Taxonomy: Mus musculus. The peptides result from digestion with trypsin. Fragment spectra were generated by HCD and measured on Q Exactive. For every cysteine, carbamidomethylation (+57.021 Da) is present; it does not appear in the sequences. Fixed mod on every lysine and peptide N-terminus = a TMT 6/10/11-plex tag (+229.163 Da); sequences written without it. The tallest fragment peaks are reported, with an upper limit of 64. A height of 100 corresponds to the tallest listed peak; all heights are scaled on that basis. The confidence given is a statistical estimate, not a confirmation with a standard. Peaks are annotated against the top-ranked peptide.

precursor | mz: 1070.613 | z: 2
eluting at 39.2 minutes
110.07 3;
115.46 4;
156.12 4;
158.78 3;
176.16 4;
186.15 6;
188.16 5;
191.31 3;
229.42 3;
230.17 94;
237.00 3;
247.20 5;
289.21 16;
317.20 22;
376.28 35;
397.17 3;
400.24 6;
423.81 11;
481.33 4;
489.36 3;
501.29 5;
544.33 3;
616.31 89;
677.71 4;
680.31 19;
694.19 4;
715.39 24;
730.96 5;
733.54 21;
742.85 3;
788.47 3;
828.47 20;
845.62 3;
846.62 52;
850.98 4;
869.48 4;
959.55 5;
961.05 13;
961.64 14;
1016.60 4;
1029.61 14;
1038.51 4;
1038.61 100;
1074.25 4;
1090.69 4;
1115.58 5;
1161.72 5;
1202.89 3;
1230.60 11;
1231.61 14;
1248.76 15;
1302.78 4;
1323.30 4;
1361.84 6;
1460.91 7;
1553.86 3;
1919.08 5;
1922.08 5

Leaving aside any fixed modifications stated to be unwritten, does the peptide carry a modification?
Reportable modification: yes; oxidation on M2.

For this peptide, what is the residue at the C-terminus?
Lysine, i.e. K.

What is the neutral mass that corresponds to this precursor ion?
2139.211 Da, found by subtracting 1.00728 from the m/z and multiplying the difference by 2.

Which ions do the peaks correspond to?
1038.61 = prec-CH4SO(2+); 230.17 = whole tag; 616.31 = b4-CH4SO; 846.62 = y3; 376.28 = y1; 715.39 = b5-CH4SO; 317.20 = b1; 733.54 = y2; 828.47 = b6-CH4SO; 680.31 = b4; 289.21 = a1; 1248.76 = y7; 1231.61 = b10-CH4SO M+1; 961.64 = y4; 1230.60 = b10-CH4SO; 1460.91 = y9; 400.24 = b2-CH4SO; 1361.84 = y8; 1161.72 = y6; 501.29 = b3-CH4SO; 1115.58 = b9-CH4SO; 730.96 = y9(2+); 1090.69 = y5; 788.47 = y10(2+)

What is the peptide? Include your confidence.
  SM[Oxidation]TDVLSAEDIKK (98%)

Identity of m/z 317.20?
At m/z 317.20: b1, corresponding to the first residue (S), charge 1+.

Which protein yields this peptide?
Parvalbumin alpha (Pvalb, P32848), residues 2 to 14.